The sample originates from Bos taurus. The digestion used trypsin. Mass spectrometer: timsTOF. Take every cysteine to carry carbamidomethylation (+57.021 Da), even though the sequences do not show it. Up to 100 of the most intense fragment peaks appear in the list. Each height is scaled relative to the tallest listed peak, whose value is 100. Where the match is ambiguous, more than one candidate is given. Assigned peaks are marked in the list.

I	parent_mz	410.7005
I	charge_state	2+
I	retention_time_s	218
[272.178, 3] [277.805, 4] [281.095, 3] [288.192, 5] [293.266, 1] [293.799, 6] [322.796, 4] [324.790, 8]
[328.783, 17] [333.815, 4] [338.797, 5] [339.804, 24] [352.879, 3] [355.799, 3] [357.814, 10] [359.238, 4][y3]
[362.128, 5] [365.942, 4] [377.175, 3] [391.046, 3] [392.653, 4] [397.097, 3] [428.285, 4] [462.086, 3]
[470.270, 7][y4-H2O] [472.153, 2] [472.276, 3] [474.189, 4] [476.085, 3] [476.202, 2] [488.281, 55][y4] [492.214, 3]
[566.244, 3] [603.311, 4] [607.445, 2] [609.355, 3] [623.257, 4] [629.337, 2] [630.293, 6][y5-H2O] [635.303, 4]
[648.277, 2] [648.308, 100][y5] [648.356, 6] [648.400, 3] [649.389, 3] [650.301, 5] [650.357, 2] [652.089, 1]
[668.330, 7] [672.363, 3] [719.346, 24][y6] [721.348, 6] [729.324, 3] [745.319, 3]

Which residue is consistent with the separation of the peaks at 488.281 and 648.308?
The gap comes to 160.027. The residue that fits is cysteine (C) with carbamidomethylation, residue mass 160.031.

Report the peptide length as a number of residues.
7 residues long.

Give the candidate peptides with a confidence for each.
1. TACEALR	confident, 99%

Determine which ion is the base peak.
The signal at m/z 648.308 is annotated y5: the last 5 residues (CEALR), charge 1+.

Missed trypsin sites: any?
No missed cleavages.

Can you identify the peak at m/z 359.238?
The signal at m/z 359.238 corresponds to y3, namely the last 3 residues (ALR), charge 1+.